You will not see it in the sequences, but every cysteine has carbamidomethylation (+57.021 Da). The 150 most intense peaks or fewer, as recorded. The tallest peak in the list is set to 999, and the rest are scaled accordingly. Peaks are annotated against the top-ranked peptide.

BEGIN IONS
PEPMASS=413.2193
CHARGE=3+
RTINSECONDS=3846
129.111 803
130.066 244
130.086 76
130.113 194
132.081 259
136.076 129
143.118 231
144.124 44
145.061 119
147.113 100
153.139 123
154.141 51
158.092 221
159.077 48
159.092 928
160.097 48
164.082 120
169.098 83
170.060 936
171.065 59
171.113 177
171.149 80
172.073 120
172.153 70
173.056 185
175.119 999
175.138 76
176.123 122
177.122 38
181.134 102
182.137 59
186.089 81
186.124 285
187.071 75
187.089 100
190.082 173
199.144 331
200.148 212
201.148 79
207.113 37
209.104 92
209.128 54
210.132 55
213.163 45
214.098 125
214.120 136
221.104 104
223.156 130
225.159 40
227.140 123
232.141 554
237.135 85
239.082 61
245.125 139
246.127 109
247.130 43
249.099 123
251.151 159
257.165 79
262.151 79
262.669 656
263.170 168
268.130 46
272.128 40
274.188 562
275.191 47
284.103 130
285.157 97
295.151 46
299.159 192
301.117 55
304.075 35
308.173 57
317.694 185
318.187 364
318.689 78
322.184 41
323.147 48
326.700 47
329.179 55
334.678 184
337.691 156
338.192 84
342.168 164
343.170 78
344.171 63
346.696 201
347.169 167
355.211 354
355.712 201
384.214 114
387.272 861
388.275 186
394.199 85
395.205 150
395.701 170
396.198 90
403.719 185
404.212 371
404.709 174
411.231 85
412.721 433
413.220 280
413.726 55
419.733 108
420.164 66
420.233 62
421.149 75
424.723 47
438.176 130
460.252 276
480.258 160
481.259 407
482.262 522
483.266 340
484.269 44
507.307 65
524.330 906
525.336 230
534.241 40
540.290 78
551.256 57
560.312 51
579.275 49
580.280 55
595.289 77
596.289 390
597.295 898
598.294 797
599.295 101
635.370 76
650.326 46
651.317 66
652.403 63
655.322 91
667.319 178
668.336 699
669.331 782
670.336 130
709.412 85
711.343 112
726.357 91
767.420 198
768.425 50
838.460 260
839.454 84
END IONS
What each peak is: 175.12 (y1), 232.14 (y2), 347.17 (y3), 460.25 (y4), 299.16 (y5++), 334.68 (y6++), 767.42 (y7), 384.21 (y7++), 838.46 (y8), 419.73 (y8++), 158.09 (y1-NH3), 580.28 (y5-NH3), 651.32 (y6-NH3), 284.10 (b2-NH3), 413.22 (p+++), 285.16 (int NVA), 308.17 (int VAH), 159.09 (imm. W), 160.10 (imm. W M+1), 176.12 (y1 M+1), 420.23 (y8++ M+1), 768.43 (y7 M+1)
ID: WNVAVAHIDGR - almost certain
Monoisotopic mass: 1236.6364 Da
Error: -0.2 ppm
Explained intensity: 19%
Backbone bonds with an ion: 8 of 10
Measured neutral mass: 1236.636 Da
Stretches of unproven order: W1-V3

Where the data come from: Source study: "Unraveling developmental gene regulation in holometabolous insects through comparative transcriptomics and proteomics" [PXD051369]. Sample from Bombyx mori. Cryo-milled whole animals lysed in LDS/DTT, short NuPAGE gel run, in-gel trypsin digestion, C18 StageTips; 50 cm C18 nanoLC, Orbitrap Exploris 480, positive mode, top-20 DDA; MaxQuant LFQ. Conditions of this sample: material: whole animal; time: pupa, day 3 post-pupation; stage: pupa. Proteins were proteolysed with trypsin. The measurements used Orbitrap Exploris 480 as the mass spectrometer and HCD for fragmentation.